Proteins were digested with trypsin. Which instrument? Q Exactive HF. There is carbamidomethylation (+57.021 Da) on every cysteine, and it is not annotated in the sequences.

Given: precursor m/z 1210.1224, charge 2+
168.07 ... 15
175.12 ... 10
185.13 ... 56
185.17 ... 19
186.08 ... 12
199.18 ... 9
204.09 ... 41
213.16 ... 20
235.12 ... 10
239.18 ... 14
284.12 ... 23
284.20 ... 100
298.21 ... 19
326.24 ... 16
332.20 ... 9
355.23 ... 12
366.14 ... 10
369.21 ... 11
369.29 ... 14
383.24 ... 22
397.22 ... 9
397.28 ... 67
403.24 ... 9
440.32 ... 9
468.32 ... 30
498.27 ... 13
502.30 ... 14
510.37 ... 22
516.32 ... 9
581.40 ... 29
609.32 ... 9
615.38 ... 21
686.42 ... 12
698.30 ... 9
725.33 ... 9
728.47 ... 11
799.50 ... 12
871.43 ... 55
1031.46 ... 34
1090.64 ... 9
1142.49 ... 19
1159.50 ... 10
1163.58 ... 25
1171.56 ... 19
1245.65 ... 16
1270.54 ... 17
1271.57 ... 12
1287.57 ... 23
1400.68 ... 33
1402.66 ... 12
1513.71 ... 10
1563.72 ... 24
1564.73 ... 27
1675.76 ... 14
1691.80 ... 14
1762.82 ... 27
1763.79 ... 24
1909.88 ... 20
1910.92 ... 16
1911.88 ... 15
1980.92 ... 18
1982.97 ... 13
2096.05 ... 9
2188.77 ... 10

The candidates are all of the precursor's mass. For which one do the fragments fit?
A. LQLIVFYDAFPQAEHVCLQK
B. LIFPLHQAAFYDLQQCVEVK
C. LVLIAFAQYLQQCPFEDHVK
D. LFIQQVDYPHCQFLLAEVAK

The answer is C. Matched b and y ions per candidate: 2 for A, 0 for B, 13 for C and 1 for D.

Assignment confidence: high, 99%
Peak labels:
m/z 397.28: internal VLIA
m/z 871.43: y(7)
m/z 1031.46: y(8)
m/z 1762.82: y(14)
m/z 1564.73: y(12)+i
m/z 1563.72: y(12)
m/z 1287.57: y(10)
m/z 510.37: b(5)
m/z 383.24: y(3)
m/z 213.16: b(2)
m/z 1909.88: y(15)
m/z 1142.49: y(9)-NH3
m/z 185.17: a(2)
m/z 298.21: internal LIA
m/z 1980.92: y(16)
m/z 1270.54: y(10)-NH3
m/z 326.24: b(3)
m/z 498.27: y(4)
m/z 728.47: b(7)
m/z 725.33: internal PFEDHV
m/z 403.24: internal IAFA
m/z 332.20: internal IAF